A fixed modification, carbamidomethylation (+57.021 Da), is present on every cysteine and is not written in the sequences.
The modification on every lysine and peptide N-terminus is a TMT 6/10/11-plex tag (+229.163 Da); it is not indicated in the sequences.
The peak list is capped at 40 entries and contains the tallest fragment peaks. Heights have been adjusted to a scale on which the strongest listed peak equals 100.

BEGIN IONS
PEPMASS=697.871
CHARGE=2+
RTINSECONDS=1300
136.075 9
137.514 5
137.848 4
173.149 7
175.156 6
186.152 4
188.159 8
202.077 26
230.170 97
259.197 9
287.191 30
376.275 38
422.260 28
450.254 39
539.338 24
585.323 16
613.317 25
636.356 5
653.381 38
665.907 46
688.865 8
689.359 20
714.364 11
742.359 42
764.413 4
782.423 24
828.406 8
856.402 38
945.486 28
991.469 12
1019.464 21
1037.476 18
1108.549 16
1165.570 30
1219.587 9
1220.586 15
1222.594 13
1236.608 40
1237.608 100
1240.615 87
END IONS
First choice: GYYENYK (99%)
PTMs: only the fixed ones
Chemical formula: C60[13C]8H97N11[15N]2O18
Bonds covered: 6 of 6
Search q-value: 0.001
Neutral mass: 1393.727 Da
Stretches of unproven order: none
Explained peaks:
230.170  intact tag
742.359  b4
450.254  b2
376.275  y1
653.381  y3
856.402  b5
287.191  b1
945.486  y5
422.260  a2
613.317  b3
539.338  y2
782.423  y4
1019.464  b6
689.359  prec-NH3 2+
1108.549  y6
585.323  a3
991.469  a6
714.364  a4
136.075  imm Y
259.197  a1
688.865  prec-H2O 2+
828.406  a5
636.356  y3-NH3
764.413  y4-H2O

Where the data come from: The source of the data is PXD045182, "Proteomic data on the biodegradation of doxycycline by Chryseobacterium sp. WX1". This sample is of Chryseobacterium sp. P567 origin. Recorded for this sample: strain: WX1; material: cells; time: 24 h; medium: doxycycline degradation medium. Enzyme: trypsin. MS2 spectra: HCD, acquired on Orbitrap Exploris 480.